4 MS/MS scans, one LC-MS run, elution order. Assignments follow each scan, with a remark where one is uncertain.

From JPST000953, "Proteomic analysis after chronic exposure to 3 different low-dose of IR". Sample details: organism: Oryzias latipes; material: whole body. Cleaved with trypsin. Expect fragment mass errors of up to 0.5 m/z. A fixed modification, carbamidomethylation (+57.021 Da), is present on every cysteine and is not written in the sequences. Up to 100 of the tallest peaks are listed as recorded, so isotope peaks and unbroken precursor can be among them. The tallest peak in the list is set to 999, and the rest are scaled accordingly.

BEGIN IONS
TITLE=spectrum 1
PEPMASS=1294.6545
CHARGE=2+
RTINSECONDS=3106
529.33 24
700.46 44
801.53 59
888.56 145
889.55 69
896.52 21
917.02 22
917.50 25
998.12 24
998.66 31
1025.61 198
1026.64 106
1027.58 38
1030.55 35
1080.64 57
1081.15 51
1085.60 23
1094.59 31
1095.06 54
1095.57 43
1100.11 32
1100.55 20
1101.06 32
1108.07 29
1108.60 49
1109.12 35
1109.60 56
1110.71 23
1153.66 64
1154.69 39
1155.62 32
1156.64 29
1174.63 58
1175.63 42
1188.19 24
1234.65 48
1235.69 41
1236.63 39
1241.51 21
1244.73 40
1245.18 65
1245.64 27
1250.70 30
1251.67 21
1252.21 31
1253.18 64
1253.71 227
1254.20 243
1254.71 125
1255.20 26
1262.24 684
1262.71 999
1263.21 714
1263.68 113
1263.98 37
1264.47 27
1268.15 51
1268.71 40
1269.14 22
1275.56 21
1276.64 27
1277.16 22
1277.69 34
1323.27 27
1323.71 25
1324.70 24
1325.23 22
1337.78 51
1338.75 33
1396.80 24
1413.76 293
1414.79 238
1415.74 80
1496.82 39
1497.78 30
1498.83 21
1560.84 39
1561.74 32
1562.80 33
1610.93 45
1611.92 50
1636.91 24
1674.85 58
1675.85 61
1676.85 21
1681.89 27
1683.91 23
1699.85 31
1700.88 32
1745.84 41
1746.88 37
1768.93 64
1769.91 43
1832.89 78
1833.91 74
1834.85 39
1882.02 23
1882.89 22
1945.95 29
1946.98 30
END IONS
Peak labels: 700.46 = y6; 801.53 = y7 +T; 888.56 = y8 +S; 1025.61 = y9 +H; 1153.66 = y10 +Q; 1413.76 = y12 +PY; 1560.84 = y13 +M(+15.99); 1674.85 = y14 +N; 1745.84 = y15 +A; 1832.89 = y16 +S; 917.02 = y16 2+; 1945.95 = y17 +L; 1094.59 = y19 2+ +EI; 1174.63 = b11; 1562.80 = b14 +PYQ; 1699.85 = b15 +H; 1396.80 = y12-NH3; 896.52 = b9-NH3; 1253.71 = b12-H2O; 1681.89 = b15-H2O; 1768.93 = b16-H2O; 889.55 = y8 iso1; 1026.64 = y9 iso1; 1154.69 = y10 iso1; 1175.63 = b11 iso1; 1414.79 = y12 iso1; 1561.74 = y13 iso1; 1675.85 = y14 iso1; 1700.88 = b15 iso1; 1746.88 = y15 iso1; 1833.91 = y16 iso1; 1946.98 = y17 iso1
Suggested sequence: VNSVEILSANM(+15.99)PYQHSTGNIQIR via the M+1 peak
Match confidence: 0.75
Lower-ranked matches: VNSVEILSANM(+15.99)PYQ(+0.98)HSTGNIQIR [0.15]
The extra dalton could be deamidation or an isotope peak.

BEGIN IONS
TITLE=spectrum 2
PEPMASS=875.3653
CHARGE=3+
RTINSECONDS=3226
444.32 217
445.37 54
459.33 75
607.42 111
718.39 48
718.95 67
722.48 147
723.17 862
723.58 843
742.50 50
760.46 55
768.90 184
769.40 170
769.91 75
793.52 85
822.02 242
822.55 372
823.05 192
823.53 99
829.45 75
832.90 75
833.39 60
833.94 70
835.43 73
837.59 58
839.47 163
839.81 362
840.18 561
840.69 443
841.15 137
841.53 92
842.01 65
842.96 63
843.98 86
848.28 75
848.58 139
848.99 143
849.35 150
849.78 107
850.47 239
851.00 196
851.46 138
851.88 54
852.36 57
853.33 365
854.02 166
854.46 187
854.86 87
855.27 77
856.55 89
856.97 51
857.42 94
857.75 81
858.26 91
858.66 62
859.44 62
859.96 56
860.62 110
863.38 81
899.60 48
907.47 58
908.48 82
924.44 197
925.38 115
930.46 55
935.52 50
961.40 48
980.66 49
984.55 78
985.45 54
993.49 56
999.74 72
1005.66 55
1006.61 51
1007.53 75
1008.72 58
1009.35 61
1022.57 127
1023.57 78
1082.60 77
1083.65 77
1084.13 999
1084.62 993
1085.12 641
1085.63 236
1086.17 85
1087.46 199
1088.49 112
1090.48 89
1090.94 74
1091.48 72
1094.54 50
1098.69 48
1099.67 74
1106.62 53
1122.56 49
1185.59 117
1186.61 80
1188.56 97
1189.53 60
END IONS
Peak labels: 444.32 = y4; 607.42 = y5 +Y; 722.48 = y6 +D; 793.52 = y7 +A; 908.48 = y8 +D; 1186.61 = y10 +YN(+0.98); 718.95 = y12 2+ +SY; 769.40 = y13 2+ +T; 851.00 = y14 2+ +Y; 993.49 = y17 2+ +DVA; 1122.56 = y19 2+ +EE; 853.33 = b7; 924.44 = b8 +A; 1087.46 = b9 +Y; 1188.56 = b10 +T; 1090.94 = b18 2+; 445.37 = y4 iso1; 925.38 = b8 iso1; 1088.49 = b9 iso1; 1189.53 = b10 iso1
Suggested sequence: GCYEEDVAYTSYYN(+0.98)DADYPVTK
Match confidence: 0.60
Lower-ranked matches: GCYEEDVAYTSYYNDADYPVTK via the M+1 peak [0.20]
The extra dalton could be deamidation or an isotope peak.

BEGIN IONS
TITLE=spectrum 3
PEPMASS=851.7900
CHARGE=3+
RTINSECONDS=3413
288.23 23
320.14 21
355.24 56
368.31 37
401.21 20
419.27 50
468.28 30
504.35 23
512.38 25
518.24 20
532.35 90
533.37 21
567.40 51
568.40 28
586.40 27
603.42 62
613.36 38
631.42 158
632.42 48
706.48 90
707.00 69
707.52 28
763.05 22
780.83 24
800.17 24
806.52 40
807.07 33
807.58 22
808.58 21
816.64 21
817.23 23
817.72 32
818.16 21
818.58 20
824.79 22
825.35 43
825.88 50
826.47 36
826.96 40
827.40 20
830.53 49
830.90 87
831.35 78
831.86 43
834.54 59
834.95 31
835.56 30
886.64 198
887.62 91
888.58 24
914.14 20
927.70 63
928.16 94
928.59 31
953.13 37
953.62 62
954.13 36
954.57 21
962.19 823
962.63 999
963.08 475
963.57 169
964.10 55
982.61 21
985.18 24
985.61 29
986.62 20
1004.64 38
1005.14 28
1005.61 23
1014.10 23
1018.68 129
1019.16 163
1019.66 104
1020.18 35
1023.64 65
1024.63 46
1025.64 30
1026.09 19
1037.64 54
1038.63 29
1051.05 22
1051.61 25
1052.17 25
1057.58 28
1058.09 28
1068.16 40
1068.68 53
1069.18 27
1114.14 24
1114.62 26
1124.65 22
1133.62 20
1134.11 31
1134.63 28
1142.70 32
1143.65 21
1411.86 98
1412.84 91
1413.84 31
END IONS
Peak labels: 288.23 = y2 +IR; 886.64 = y8; 1023.64 = y9 +H; 1411.86 = y12 +PYQ; 706.48 = y12 2+; 763.05 = y13 2+ +L; 962.19 = y17 2+; 1018.68 = y18 2+ +I; 419.27 = b4; 518.24 = b5 +V; 631.42 = b6 +I; 1142.70 = b11; 632.42 = b6 iso1; 887.62 = y8 iso1; 1024.63 = y9 iso1; 1143.65 = b11 iso1; 1412.84 = y12 iso1
Suggested sequence: VN(+0.98)GM(+15.99)VIPLTSLPYQHPTASIEIR
Match confidence: 0.85

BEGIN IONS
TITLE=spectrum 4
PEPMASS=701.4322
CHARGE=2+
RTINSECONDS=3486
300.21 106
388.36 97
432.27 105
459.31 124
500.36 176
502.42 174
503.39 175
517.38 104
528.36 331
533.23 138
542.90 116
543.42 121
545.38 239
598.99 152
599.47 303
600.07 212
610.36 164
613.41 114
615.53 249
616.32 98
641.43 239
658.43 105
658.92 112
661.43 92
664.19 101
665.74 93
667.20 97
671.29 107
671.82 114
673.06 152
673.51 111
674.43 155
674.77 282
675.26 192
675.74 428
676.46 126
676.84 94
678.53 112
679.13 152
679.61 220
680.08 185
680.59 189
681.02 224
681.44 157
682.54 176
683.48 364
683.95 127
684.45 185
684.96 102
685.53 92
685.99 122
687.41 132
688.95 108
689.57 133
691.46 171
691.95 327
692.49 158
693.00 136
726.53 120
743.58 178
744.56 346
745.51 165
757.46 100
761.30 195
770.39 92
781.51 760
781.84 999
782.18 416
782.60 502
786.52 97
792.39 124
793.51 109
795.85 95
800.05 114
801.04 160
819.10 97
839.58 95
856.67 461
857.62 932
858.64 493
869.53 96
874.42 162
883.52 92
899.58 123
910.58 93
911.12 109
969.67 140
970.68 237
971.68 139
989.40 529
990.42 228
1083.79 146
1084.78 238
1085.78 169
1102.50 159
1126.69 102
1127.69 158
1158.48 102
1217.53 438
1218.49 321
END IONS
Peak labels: 388.36 = y3 +IKK; 502.42 = y4 +N; 615.53 = y5 +L; 744.56 = y6 +Q(+0.98); 857.62 = y7 +L; 970.68 = y8 +I; 1084.78 = y9 +N; 599.47 = y10 2+ +L; 432.27 = b4; 545.38 = b5 +I; 658.43 = b6 +L; 1127.69 = b10; 300.21 = b3-H2O; 528.36 = b5-NH3; 641.43 = b6-NH3; 883.52 = b8-NH3; 517.38 = a5; 691.95 = precursor-H2O 2+; 745.51 = y6 iso1; 858.64 = y7 iso1; 971.68 = y8 iso1; 1085.78 = y9 iso1
Suggested sequence: GFLNILQ(+0.98)LNIKK
Match confidence: 0.55
Lower-ranked matches: GFLNILQLN(+0.98)IKK [0.40]
These differ only in where the modification sits.